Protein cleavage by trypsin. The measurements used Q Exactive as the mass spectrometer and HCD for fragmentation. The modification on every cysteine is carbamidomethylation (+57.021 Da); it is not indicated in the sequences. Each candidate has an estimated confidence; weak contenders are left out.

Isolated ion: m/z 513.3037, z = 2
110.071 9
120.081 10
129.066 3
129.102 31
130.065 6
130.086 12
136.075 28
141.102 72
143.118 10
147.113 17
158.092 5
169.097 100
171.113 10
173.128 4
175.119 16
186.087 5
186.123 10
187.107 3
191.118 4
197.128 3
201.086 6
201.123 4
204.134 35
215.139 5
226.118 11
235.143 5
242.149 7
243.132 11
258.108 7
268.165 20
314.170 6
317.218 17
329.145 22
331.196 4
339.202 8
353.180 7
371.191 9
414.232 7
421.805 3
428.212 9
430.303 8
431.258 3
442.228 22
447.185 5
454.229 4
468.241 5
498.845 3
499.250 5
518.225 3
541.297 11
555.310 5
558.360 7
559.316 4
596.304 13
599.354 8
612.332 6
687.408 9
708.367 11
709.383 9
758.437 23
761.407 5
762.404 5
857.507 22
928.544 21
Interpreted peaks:
147.11	y1
204.13	y2
317.22	y3
430.30	y4
558.36	y5
687.41	y6
758.44	y7
857.51	y8
928.54	y9
169.10	b2
268.17	b3
339.20	b4
468.24	b5
596.30	b6
709.38	b7
129.10	y1-H2O
130.09	y1-NH3
186.12	y2-H2O
187.11	y2-NH3
141.10	a2
143.12	AV-CO internal
171.11	AV internal
201.09	AE internal
242.15	QL internal
258.11	EQ internal
329.15	AEQ internal
353.18	EQL-H2O internal
371.19	EQL internal
428.21	VAEQ internal
442.23	AEQL internal
Shortlist:
1) PAVAEQLIGK - high
Formula: C46H80N12O14 | Calculated monoisotopic mass: 1024.5917 Da | Precursor mass error: +1.1 ppm | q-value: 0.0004 | Neutral mass: 1024.593 Da | Order taken from the database: none